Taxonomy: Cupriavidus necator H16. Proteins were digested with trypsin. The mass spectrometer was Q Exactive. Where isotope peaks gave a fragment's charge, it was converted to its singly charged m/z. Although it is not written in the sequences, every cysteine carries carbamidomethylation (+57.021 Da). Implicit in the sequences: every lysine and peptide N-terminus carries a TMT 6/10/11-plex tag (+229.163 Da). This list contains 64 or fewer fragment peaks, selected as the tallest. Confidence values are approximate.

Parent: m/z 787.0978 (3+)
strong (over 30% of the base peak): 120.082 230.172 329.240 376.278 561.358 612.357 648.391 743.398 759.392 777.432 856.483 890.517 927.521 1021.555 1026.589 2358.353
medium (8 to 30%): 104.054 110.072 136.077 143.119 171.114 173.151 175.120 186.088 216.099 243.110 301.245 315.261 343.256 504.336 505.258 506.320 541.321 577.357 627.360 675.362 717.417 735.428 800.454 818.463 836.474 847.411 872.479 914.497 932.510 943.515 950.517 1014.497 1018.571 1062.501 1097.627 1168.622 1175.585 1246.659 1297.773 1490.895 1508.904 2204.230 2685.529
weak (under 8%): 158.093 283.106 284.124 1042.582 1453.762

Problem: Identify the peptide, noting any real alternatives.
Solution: VPDAM(ox)IAVANNQLESGQK
Posterior probability: 99%

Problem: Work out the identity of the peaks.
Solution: 104.05 -> Imm-M, 230.17 -> cleaved tag, 284.12 -> int(PDA), 301.25 -> a1, 329.24 -> b1, 376.28 -> y1, 504.34 -> y2, 541.32 -> b3, 561.36 -> y3, 612.36 -> b4, 648.39 -> y4, 759.39 -> b5, 777.43 -> y5, 872.48 -> b6, 890.52 -> y6, 943.52 -> b7, 1018.57 -> y7, 1042.58 -> b8, 1246.66 -> y9

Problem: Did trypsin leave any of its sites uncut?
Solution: The peptide contains none.

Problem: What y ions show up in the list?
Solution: y1, y2, y3, y4, y5, y6, y7 and y9.